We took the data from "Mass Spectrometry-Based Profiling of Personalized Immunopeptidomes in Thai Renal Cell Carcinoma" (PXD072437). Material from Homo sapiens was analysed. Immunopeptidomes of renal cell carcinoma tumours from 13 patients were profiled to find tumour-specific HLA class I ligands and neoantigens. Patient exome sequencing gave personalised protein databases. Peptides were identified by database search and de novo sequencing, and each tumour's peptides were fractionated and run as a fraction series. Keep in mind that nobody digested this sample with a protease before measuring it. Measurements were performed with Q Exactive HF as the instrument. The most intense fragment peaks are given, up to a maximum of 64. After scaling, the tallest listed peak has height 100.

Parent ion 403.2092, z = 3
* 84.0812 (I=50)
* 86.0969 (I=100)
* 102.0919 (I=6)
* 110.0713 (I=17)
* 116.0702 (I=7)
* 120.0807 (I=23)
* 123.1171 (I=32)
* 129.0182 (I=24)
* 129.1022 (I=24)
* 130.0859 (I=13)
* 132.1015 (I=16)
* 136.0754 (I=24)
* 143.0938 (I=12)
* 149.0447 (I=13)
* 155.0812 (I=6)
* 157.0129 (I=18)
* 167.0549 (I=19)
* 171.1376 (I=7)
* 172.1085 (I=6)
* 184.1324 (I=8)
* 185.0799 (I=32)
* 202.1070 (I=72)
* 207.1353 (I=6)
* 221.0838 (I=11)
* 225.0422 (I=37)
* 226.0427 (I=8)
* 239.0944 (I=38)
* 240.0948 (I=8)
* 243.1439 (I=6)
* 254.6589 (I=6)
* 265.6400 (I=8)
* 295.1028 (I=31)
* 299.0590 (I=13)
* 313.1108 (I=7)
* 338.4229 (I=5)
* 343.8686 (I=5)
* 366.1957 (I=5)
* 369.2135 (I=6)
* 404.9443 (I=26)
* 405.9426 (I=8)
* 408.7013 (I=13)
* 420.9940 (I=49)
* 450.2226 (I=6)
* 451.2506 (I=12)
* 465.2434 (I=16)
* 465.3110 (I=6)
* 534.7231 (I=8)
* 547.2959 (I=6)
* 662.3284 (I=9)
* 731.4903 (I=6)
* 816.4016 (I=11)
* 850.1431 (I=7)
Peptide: KRFDDPGLM[+15.9949]L
P(correct): 0.99
Formula: C53H86N14O16S | Calculated mass: 1206.6067 Da | Explained intensity: 28% | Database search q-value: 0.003 | Organism: Homo sapiens | Precursor neutral mass: 1206.606 Da
Peak labels:
* 84.0812 (I=50) "immonium K-17"
* 86.0969 (I=100) "immonium L/I"
* 102.0919 (I=6) "?"
* 110.0713 (I=17) "?"
* 116.0702 (I=7) "?"
* 120.0807 (I=23) "immonium F"
* 123.1171 (I=32) "?"
* 129.0182 (I=24) "?"
* 129.1022 (I=24) "?"
* 130.0859 (I=13) "?"
* 132.1015 (I=16) "y(1)"
* 136.0754 (I=24) "?"
* 143.0938 (I=12) "?"
* 149.0447 (I=13) "?"
* 155.0812 (I=6) "?"
* 157.0129 (I=18) "?"
* 167.0549 (I=19) "?"
* 171.1376 (I=7) "?"
* 172.1085 (I=6) "?"
* 184.1324 (I=8) "?"
* 185.0799 (I=32) "?"
* 202.1070 (I=72) "?"
* 207.1353 (I=6) "?"
* 221.0838 (I=11) "?"
* 225.0422 (I=37) "?"
* 226.0427 (I=8) "?"
* 239.0944 (I=38) "?"
* 240.0948 (I=8) "?"
* 243.1439 (I=6) "?"
* 254.6589 (I=6) "?"
* 265.6400 (I=8) "b(4)-17^2"
* 295.1028 (I=31) "?"
* 299.0590 (I=13) "?"
* 313.1108 (I=7) "?"
* 338.4229 (I=5) "?"
* 343.8686 (I=5) "?"
* 366.1957 (I=5) "?"
* 369.2135 (I=6) "?"
* 404.9443 (I=26) "?"
* 405.9426 (I=8) "?"
* 408.7013 (I=13) "b(7)^2"
* 420.9940 (I=49) "?"
* 450.2226 (I=6) "?"
* 451.2506 (I=12) "?"
* 465.2434 (I=16) "b(8)^2"
* 465.3110 (I=6) "?"
* 534.7231 (I=8) "?"
* 547.2959 (I=6) "b(4)"
* 662.3284 (I=9) "b(5)"
* 731.4903 (I=6) "?"
* 816.4016 (I=11) "b(7)"
* 850.1431 (I=7) "?"